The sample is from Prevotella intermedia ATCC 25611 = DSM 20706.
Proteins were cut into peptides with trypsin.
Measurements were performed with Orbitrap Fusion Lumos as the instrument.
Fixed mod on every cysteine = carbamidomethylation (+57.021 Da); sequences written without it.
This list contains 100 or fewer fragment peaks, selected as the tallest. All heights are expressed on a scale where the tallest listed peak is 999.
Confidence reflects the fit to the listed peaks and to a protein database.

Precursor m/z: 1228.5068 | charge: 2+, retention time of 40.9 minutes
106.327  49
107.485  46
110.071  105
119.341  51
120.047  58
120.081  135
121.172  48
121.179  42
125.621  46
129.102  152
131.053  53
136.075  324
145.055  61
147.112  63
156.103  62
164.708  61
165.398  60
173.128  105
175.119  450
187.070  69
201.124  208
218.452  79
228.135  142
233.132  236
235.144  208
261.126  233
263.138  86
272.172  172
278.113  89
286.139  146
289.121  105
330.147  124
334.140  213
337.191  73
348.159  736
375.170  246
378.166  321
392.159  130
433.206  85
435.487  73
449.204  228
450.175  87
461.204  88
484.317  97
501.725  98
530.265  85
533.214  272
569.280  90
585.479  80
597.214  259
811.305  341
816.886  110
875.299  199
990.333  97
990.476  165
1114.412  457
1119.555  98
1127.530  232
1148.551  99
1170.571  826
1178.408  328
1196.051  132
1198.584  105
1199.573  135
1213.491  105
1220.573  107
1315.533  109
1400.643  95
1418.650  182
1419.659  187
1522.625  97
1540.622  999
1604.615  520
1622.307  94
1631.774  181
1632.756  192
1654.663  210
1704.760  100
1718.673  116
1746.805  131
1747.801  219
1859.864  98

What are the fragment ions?
y1 +R at 175.119; y3 +CD at 450.175; y4 +M(ox) at 597.214; y6 +YD at 875.299; y7 +D at 990.333; y9 +ST at 1178.408; y13 at 1604.615; y14 +N at 1718.673; b2 +SI at 201.124; b3 +M(ox) at 348.159; y4-CH4SO at 533.214; y6-CH4SO at 811.305; y9-CH4SO at 1114.412; y13-CH4SO at 1540.622; y14-CH4SO at 1654.663; b3-H2O at 330.147; a2 at 173.128; internal-M(ox)IN at 375.170; internal-NYN at 392.159; imm(Y) at 136.075

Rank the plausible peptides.
SIM(ox)INYNPETVSTDYDM(ox)CDR
Match probability: 99%

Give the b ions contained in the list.
b2 and b3.

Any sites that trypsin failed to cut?
None present.

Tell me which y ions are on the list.
y1, y3, y4, y6, y7, y9, y13 and y14.